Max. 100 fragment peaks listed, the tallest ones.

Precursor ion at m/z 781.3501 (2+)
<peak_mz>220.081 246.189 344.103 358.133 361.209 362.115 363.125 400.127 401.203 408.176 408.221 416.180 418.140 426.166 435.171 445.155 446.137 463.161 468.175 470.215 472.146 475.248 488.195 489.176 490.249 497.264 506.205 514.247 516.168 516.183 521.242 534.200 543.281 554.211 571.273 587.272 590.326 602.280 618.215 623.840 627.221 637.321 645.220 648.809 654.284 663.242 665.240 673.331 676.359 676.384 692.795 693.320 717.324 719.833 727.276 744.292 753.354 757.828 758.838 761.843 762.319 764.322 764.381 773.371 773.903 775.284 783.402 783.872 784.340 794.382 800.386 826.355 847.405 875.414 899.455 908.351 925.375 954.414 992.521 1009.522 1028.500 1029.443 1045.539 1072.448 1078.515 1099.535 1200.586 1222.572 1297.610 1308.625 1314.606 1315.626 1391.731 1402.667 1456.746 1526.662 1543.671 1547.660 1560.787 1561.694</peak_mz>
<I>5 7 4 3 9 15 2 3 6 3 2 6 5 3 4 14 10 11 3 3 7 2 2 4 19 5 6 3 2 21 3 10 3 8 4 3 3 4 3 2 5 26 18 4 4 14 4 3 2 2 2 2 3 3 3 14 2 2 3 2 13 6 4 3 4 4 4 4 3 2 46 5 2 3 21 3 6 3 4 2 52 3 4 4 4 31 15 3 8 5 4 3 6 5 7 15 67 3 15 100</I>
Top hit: C[Carbamidomethyl]SNTAEVYFEDVK
ID confidence: 99%
Modified residues: carbamidomethylation on C1
Chemical formula: C67H100N16O25S
Calculated mass: 1560.6766 Da
Mass error: +5.8 ppm
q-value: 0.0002
Precursor neutral mass: 1560.686 Da
Order not shown by the fragments: C1-N3, D11-K13
Interpreted peaks:
b3-18: 344.103
y3: 361.209
b3: 362.115
int(TAEV): 401.203
int(NTAE): 416.180
a4: 435.171
b4-18: 445.155
b4-17: 446.137
b4: 463.161
y4: 490.249
a5: 506.205
b5-18: 516.183
b5: 534.200
y5: 637.321
y11-18^2: 648.809
b6: 663.242
b7-18: 744.292
b7: 762.319
y6: 800.386
y7: 899.455
b8-17: 908.351
b8: 925.375
y8: 1028.500
b9: 1072.448
y9: 1099.535
y10: 1200.586
y11-17: 1297.610
precursor: 1561.694

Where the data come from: Digestion of the proteins employed trypsin. Instrument | timsTOF Pro.